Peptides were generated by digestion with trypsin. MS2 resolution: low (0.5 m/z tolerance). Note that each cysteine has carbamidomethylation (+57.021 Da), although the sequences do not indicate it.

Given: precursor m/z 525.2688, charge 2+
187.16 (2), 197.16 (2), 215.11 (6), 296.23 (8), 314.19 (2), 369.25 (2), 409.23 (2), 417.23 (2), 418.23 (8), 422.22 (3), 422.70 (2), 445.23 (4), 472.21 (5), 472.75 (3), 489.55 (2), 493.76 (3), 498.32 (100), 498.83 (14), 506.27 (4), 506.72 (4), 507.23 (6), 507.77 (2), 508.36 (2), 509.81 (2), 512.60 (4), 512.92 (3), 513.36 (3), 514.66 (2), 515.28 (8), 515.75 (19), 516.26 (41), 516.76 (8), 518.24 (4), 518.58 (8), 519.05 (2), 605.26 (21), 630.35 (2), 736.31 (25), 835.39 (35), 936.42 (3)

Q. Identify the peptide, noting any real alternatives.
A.
1) LTVMSQNEK - 0.99

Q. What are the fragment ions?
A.
- 518.24: y4
- 605.26: y5 +S
- 736.31: y6 +M
- 835.39: y7 +V
- 418.23: y7^2
- 936.42: y8 +T
- 215.11: b2 +LT
- 314.19: b3 +V
- 445.23: b4 +M
- 197.16: b2-H2O
- 296.23: b3-H2O
- 187.16: a2
- 417.23: a4
- 516.26: p-H2O^2

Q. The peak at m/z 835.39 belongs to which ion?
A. The peak at m/z 835.39 comes from y7, that is, the last 7 residues (VMSQNEK), charge 1+.

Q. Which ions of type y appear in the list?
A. y4, y5, y6, y7 and y8.

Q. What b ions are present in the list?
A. b2, b3 and b4.